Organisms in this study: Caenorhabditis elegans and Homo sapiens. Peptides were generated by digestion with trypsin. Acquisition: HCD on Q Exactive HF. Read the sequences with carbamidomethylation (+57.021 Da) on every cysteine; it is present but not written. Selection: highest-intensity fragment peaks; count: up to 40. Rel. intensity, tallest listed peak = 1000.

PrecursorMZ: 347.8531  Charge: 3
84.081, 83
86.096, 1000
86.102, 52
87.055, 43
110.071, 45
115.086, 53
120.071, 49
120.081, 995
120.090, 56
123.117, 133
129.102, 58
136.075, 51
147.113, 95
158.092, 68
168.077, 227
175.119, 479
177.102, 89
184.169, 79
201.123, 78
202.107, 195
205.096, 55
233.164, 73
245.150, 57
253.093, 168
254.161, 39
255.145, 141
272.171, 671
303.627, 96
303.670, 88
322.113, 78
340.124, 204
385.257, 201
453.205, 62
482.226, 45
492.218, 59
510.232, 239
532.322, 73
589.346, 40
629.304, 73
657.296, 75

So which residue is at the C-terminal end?
The residue is arginine (R).

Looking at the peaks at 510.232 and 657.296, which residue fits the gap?
The spacing comes out at 147.064. That corresponds to phenylalanine (F), residue mass 147.068.

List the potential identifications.
TFFNFLPR
Confidence: 95%
Other possibilities: none in contention

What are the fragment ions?
86.10: immonium L/I, 120.08: immonium F, 272.17: y2, 175.12: y1, 510.23: b4, 385.26: y3, 255.15: y2-NH3, 657.30: b5, 629.30: a5, 532.32: y4, 158.09: y1-NH3, 492.22: b4-H2O, 87.06: immonium N, 254.16: y2-H2O